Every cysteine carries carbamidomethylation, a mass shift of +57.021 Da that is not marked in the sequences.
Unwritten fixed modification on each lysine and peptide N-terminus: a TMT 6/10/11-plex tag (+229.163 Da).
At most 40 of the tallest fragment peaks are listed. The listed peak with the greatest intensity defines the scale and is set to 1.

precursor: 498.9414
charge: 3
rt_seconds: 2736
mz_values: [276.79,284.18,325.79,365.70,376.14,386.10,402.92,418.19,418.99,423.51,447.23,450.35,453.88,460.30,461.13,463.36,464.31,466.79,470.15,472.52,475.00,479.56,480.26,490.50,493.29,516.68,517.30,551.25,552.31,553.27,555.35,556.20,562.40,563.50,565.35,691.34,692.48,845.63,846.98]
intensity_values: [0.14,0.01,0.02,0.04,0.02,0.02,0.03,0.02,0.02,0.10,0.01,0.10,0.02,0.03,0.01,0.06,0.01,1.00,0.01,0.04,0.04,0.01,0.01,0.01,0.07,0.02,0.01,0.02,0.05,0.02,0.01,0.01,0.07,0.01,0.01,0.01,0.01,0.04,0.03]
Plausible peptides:
* RPS[Phospho]PGEVSK: 0.99
Modifications: phosphorylation on S3; Theoretical neutral mass: 1493.8009 Da; Share of listed intensity explained: 30%; Bonds covered: 5 of 8; From protein: Neurabin-1 (Ppp1r9a, H3BJD6); Residues: 839-847; Organism: Mus musculus; Measured neutral mass: 1493.802 Da; Order not shown by the fragments: R1-S3, P4-G5
Peaks accounted for: 276.79 is b3-H3PO4++; 376.14 is y1+; 402.92 is b5++; 418.19 is b6-H3PO4++; 423.51 is y6++; 463.36 is y2+; 464.31 is y2+ M+1; 493.29 is precursor-H2O+++; 552.31 is b3-H3PO4+; 553.27 is b3-H3PO4+ M+1; 562.40 is y3+; 563.50 is y3+ M+1; 845.63 is y6+

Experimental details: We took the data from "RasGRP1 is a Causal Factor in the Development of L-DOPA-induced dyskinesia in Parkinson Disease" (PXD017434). Species of origin: Mus musculus. Sample details: material: striatum; treatment: L-DOPA; extract: phosphopeptide enrichment (Fe-NTA). Enzymatic digestion was performed using trypsin. Run on Orbitrap Fusion, fragmented with CID. MS2 resolution: low (0.5 m/z tolerance).